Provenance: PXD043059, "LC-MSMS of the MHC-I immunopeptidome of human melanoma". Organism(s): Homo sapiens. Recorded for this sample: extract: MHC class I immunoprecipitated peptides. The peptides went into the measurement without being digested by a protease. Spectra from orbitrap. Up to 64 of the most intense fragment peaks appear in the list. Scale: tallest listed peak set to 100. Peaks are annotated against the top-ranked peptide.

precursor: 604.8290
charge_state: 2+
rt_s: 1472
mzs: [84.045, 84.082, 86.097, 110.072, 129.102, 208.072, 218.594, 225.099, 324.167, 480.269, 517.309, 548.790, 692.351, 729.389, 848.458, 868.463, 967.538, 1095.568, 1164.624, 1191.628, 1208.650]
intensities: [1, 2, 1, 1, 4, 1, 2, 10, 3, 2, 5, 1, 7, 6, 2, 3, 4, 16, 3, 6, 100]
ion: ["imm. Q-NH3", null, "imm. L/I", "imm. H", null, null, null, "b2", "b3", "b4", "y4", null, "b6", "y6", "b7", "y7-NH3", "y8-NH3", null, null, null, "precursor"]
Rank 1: SHVRPDRQTL
Reliability: 99%
Formula: C50H85N19O16
Theoretical neutral mass: 1207.6422 Da
Precursor mass error: +1.1 ppm
Matched intensity: 80%
Cleavages seen: 5 of 9
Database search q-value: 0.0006
Species: Homo sapiens
Precursor neutral mass: 1207.643 Da